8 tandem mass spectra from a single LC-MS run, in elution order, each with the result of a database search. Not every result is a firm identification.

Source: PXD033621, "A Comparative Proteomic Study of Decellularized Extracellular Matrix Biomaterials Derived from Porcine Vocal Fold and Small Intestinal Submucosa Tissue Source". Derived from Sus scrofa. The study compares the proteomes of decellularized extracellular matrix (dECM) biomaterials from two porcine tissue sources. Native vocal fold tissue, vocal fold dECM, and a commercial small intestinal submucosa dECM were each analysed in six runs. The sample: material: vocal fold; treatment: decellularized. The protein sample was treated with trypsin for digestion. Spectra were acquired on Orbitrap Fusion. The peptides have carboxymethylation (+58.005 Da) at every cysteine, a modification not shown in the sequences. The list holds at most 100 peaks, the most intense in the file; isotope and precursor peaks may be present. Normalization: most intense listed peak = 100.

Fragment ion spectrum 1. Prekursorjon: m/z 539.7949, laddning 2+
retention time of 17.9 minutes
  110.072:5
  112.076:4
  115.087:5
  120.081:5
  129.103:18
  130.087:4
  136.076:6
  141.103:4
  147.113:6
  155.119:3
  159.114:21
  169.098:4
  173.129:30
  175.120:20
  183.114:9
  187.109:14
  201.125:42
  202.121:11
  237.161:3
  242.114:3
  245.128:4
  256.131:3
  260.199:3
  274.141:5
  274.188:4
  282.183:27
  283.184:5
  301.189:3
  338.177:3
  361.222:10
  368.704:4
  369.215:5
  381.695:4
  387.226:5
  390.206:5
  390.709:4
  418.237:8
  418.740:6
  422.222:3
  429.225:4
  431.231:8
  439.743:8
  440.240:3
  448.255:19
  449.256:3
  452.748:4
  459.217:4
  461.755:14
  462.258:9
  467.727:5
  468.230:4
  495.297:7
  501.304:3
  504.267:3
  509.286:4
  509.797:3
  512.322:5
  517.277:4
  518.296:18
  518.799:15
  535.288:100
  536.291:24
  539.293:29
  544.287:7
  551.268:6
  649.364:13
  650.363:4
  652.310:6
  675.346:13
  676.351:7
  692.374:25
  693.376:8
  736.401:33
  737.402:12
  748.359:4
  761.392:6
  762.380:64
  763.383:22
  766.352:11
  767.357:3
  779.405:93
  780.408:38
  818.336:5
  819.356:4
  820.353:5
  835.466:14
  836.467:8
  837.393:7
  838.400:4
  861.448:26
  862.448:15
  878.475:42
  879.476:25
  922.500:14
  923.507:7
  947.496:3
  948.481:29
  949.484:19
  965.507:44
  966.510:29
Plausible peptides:
  ISVSR[+0.9840]SSSVR	fairly high, 90%
Error: -2.4 ppm | Explained intensity: 69% | Bond coverage: 9 of 9 | Protein match: Keratin 18 (KRT18, A0A5G2RBD3) | Residues whose order the peaks leave open: none
Assigned peaks:
y1 +R 175.120
y2 +V 274.188
y3 +S 361.222
y4 +S 448.255
y5 +S 535.288
y6 +R[+0.9840] 692.374
y7 +S 779.405
y7²⁺ 390.206
y8 +V 878.475
y8²⁺ 439.743
y9 +S 965.507
b2 +IS 201.125
b4 +VS 387.226
b9²⁺ 452.748
y4-NH3 431.231
y5-H2O 517.277
y6-NH3 675.346
y6-NH3²⁺ 338.177
y7-H2O 761.392
y7-NH3 762.380
y7-NH3²⁺ 381.695
y8-NH3 861.448
y9-H2O 947.496
y9-NH3 948.481
b2-H2O 183.114
b3-H2O 282.183
b4-H2O 369.215
a2 173.129
internal SV-CO 159.114
internal SV-H2O 169.098
internal SV 187.109
internal SR[+0.9840] 245.128
internal SVS-H2O 256.131
internal SVS 274.141
b3-H2O+i 283.184
y7²⁺+i 390.709
y4+i 449.256
y5+i 536.291
y6-NH3+i 676.351
y6+i 693.376
y7-NH3+i 763.383
y7+i 780.408
y8-NH3+i 862.448
y8+i 879.476
y9-NH3+i 949.484
y9+i 966.510

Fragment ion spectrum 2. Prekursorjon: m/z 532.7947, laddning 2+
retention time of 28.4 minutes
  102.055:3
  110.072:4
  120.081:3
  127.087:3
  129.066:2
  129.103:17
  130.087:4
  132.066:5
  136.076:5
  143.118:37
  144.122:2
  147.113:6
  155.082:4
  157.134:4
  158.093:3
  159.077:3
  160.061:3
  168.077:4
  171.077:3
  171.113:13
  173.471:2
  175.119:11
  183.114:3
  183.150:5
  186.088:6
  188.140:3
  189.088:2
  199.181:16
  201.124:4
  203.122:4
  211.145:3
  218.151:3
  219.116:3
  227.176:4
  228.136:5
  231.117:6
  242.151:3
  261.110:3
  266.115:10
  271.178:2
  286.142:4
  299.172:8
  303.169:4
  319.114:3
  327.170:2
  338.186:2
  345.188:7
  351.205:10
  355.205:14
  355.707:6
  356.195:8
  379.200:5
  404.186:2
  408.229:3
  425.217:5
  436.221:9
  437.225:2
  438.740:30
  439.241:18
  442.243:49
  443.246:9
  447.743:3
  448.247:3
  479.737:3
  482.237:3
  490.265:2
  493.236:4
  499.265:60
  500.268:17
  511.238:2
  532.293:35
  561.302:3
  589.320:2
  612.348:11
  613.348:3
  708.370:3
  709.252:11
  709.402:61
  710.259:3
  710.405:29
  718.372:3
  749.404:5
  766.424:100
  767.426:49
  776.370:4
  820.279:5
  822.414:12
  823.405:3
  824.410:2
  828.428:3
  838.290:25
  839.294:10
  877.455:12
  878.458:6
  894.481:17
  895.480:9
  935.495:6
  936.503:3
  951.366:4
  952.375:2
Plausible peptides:
  GLQGPLGPP[+15.9949]GR	medium, 75%
Assigned peaks:
y1 +R 175.119
y3 +P[+15.9949]G 345.188
y4 +P 442.243
y5 +G 499.265
y6 +L 612.348
y7 +P 709.402
y7²⁺ 355.205
y8 +G 766.424
y9 +Q 894.481
y9²⁺ 447.743
b2 +GL 171.113
b3 +Q 299.172
b4 +G 356.195
y1-NH3 158.093
y4-NH3 425.217
y5-NH3 482.237
y9-NH3 877.455
b4-H2O 338.186
b5-NH3 436.221
a2 143.118
a3 271.178
internal GP-CO 127.087
internal GP 155.082
internal P[+15.9949]G 171.077
internal PL-CO 183.150
internal QG 186.088
internal PL 211.145
internal LQ 242.151
a2+i 144.122
y7²⁺+i 355.707
b5-NH3+i 437.225
y4+i 443.246
y9²⁺+i 448.247
y5+i 500.268
y6+i 613.348
y7+i 710.405
y8+i 767.426
y9-NH3+i 878.458
y9+i 895.480

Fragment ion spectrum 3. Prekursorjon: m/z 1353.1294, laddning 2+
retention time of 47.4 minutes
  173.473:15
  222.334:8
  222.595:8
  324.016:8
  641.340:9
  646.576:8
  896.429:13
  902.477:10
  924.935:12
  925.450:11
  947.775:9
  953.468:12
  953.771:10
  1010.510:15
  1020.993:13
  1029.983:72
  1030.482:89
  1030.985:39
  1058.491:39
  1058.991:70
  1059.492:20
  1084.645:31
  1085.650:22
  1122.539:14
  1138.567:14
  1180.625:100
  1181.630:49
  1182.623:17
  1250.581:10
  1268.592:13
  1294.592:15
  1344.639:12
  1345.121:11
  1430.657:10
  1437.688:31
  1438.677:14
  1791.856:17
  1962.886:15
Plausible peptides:
  GFSGLQGPP[+15.9949]GPP[+15.9949]GSP[+15.9949]GEQGPSGASGPAGPR	very low, 35%
Assigned peaks:
y7 641.340
y11 953.468
y12 +G 1010.510
y13 +Q 1138.567
y16 +P[+15.9949]GE 1437.688
y20 1791.856
y20²⁺ 896.429
y21²⁺ +G 924.935
y23²⁺ +PP[+15.9949] 1029.983
y24²⁺ +G 1058.491
y25²⁺ +Q 1122.539
b14 1268.592
y23-H2O²⁺ 1020.993
b14-H2O 1250.581
precursor-NH3²⁺ 1344.639
y23²⁺+i 1030.482
y23²⁺+2i 1030.985
y24²⁺+i 1058.991
y24²⁺+2i 1059.492

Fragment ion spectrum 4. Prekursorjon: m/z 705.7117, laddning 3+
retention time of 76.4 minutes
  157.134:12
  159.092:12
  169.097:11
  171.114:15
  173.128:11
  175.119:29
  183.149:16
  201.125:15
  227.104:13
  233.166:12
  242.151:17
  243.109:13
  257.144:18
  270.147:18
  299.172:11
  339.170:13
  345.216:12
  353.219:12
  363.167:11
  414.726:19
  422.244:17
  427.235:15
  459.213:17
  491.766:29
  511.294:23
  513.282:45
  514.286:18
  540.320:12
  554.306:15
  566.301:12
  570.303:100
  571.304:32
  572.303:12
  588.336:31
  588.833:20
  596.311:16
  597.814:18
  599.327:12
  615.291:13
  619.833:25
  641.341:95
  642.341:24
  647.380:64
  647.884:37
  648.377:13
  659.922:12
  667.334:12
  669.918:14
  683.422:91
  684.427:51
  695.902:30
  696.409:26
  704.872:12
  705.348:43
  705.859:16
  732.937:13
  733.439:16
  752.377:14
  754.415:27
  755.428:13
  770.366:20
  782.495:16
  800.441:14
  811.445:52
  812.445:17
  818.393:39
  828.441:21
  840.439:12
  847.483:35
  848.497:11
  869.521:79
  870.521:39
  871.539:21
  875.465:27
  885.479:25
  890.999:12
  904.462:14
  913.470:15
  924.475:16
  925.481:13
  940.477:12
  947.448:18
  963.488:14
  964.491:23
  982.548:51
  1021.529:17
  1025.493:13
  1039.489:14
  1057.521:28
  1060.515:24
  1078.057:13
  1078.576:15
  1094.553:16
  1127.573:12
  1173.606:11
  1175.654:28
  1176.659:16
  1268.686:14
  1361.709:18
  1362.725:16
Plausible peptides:
  GLP[+15.9949]GVAGSVGEPGPLGIAGPP[+15.9949]GAR	very low, 35%
Assigned peaks:
y1 +R 175.119
y5 513.282
y5²⁺ 257.144
y6 +G 570.303
y7 +A 641.341
y13 1175.654
y13²⁺ 588.336
b2 +GL 171.114
b6 511.294
b9 +GSV 754.415
b10 +G 811.445
b11 +E 940.477
b13 +PG 1094.553
b16 +PLG 1361.709
y22-NH3²⁺ 964.491
b5-H2O 422.244
b14-H2O 1173.606
internal GIA 242.151
internal P[+15.9949]GV 270.147
internal GIAG 299.172
internal AGPP[+15.9949] 339.170
y5+i 514.286
y6+i 571.304
y6+2i 572.303
y13²⁺+i 588.833
y7+i 642.341
b10+i 812.445
y13+i 1176.659

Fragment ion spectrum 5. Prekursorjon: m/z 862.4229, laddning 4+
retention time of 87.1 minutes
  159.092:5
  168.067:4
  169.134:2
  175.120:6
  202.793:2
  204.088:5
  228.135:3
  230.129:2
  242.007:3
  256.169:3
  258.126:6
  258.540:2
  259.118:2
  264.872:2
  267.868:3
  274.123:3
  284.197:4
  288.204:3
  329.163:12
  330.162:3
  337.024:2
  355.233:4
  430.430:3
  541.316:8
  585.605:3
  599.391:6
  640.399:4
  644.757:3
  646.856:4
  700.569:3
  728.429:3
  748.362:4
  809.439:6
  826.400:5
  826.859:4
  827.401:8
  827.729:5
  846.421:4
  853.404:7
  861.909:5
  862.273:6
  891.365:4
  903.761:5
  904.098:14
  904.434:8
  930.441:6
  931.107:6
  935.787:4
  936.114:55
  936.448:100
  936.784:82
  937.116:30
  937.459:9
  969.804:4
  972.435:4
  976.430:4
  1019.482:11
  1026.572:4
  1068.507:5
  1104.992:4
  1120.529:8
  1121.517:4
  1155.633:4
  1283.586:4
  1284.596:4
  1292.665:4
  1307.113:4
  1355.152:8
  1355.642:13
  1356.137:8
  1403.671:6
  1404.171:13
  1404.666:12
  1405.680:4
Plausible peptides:
  WAALVVPPGEEQSYTCHVQ[+0.9840]HEGLQEPLTLR	very low, 35%
  WAALVVPPGEEQ[+0.9840]SYTCHVQHEGLQEPLTLR	very low, 30%
  WAALVVPPGEEQSYTCHVQHEGLQEPLTLR with an M+1 precursor	very low, 15%
Assigned peaks, taking the likeliest candidate:
y1 +R 175.120
y2 +L 288.204
y5 +PLT 599.391
y6 +E 728.429
y10 1155.633
y11²⁺ +H 646.856
y22²⁺ 1307.113
y23³⁺ +P 904.098
y24²⁺ +P 1404.171
b2 +WA 258.126
b3 +A 329.163
b5 +LV 541.316
a2 230.129
internal AAL 256.169
internal ALV 284.197
immonium W 159.092
y23³⁺+i 904.434
y24²⁺+i 1404.666

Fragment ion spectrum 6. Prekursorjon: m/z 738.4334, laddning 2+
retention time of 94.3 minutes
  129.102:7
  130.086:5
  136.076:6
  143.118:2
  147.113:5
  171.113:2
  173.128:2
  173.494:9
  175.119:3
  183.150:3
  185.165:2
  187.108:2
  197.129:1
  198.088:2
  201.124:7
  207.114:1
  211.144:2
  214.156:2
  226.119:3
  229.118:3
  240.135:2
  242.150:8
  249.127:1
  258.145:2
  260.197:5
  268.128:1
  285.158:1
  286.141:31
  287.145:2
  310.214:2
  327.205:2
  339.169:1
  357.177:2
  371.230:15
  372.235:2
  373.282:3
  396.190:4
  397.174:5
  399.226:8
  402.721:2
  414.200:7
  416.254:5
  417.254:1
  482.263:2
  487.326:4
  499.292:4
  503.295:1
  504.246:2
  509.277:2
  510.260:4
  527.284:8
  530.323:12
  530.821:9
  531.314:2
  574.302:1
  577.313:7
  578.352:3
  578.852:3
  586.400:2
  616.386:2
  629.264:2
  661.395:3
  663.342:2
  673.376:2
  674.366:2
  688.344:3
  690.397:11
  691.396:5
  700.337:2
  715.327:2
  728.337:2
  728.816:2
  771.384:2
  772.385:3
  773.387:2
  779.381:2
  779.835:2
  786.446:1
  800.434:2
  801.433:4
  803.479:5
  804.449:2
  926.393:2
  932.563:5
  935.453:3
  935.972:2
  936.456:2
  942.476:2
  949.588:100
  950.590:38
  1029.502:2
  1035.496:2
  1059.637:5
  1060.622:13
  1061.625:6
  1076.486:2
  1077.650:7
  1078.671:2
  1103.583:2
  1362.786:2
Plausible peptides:
  IGDLQP[+15.9949]HIVNLLK	low, 55%
  IGDLQPH[+15.9949]IVNLLK	very low, 15%
Assigned peaks, taking the likeliest candidate:
y1 +K 147.113
y2 +L 260.197
y3 +L 373.282
y4 +N 487.326
y5 +V 586.400
y8 +P[+15.9949]HI 949.588
y9 +Q 1077.650
y12 +GDL 1362.786
b2 +IG 171.113
b3 +D 286.141
b4 +L 399.226
b5 +Q 527.284
b10 1103.583
y1-H2O 129.102
y1-NH3 130.086
y8-NH3 932.563
y9-NH3 1060.622
y12-NH3²⁺ 673.376
b3-H2O 268.128
b5-H2O 509.277
b5-NH3 510.260
a2 143.118
a3 258.145
a4 371.230
a5 499.292
internal DL-CO 201.124
internal LQ-CO 214.156
internal DL 229.118
internal LQ 242.150
internal IVN 327.205
internal DLQ 357.177
internal GDLQ 414.200
internal P[+15.9949]HIVN 577.313
internal P[+15.9949]HIVNL 690.397
b3+i 287.145
a4+i 372.235
internal P[+15.9949]HIVNL+i 691.396
y8+i 950.590
y9-NH3+i 1061.625

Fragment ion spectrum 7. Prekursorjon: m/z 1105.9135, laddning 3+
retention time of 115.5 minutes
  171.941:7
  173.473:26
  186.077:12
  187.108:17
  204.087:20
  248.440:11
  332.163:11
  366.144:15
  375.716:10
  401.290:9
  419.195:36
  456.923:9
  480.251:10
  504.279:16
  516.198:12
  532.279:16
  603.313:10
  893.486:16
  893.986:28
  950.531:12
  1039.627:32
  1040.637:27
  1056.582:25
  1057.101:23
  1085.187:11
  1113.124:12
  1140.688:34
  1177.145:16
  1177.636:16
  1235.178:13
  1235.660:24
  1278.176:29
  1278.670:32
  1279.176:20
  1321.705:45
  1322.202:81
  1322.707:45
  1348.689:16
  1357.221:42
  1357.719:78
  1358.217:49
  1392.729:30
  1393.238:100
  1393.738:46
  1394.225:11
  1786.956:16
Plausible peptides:
  DVFGLAASSDQLNVISCQGLVTP[+15.9949]GRPGISLVK	very low, 20%
  DVFGLAASSDQLNVISCQGLVTPGRP[+15.9949]GISLVK	very low, 20%
Assigned peaks, taking the likeliest candidate:
y10 1039.627
y11 +T 1140.688
y17²⁺ 893.486
y20²⁺ +NVI 1056.582
y21²⁺ +L 1113.124
y22²⁺ +Q 1177.145
y24²⁺ +SD 1278.176
y25²⁺ +S 1321.705
y26²⁺ +A 1357.221
y27²⁺ +A 1392.729
b4 419.195
b5 +L 532.279
b6 +A 603.313
y26-NH3²⁺ 1348.689
a2 187.108
y17²⁺+i 893.986
y10+i 1040.637
y22²⁺+i 1177.636
y24²⁺+i 1278.670
y24²⁺+2i 1279.176
y25²⁺+i 1322.202
y25²⁺+2i 1322.707
y26²⁺+i 1357.719
y26²⁺+2i 1358.217

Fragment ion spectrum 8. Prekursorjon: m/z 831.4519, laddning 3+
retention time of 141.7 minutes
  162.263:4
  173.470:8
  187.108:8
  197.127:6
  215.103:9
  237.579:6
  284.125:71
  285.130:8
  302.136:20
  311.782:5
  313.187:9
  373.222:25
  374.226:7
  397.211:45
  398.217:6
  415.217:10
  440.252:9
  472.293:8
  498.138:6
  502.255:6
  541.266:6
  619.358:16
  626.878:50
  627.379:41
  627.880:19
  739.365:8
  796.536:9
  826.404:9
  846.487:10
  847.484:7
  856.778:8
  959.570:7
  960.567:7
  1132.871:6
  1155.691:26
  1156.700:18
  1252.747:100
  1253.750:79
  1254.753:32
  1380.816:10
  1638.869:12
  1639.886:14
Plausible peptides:
  [+27.9949]-SVSISGPVVEEQPPVLNIFVPTR	medium, 80%
  S[+27.9949]VSISGPVVEEQPPVLNIFVPTR	very low, 5%
Assigned peaks, taking the likeliest candidate:
y3 +PTR 373.222
y4 +V 472.293
y5 +F 619.358
y7 +NI 846.487
y8 +L 959.570
y10 +PV 1155.691
y11 +P 1252.747
y11²⁺ 626.878
y12 +Q 1380.816
b2 +[+27.9949]-SV 215.103
b3 +S 302.136
b4 +I 415.217
b5 +S 502.255
b3-H2O 284.125
b4-H2O 397.211
b6-H2O 541.266
a2 187.108
b3-H2O+i 285.130
y3+i 374.226
b4-H2O+i 398.217
y11²⁺+i 627.379
y11²⁺+2i 627.880
y7+i 847.484
y8+i 960.567
y10+i 1156.700
y11+i 1253.750
y11+2i 1254.753